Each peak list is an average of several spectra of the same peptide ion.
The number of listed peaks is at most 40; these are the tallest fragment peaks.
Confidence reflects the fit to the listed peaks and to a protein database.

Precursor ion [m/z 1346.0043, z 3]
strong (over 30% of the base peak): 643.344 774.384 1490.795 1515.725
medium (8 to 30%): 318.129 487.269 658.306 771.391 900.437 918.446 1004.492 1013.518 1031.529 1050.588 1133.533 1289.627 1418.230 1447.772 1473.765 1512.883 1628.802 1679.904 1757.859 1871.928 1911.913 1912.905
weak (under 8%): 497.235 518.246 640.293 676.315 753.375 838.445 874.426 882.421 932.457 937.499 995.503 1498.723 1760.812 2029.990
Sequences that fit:
1) FKGYRPQFYFRTTDVTGTIELPEGVEMVMPGDNIK (prob. 0.90)
Modifications: none; Elemental formula: C183H279N45O54S2; Intensity explained: 51%
Annotation: 318.129 is internal TTD, 497.235 is internal PGDNI, 643.344 is y6, 774.384 is y7, 995.503 is b16-H2O++, 1004.492 is y9, 1133.533 is y10, 1289.627 is y12, 1473.765 is b11-NH3, 1515.725 is y14, 1628.802 is y15, 1757.859 is y16, 1871.928 is y33-H2O++

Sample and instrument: Source species: Escherichia coli. MS/MS fragmentation: HCD.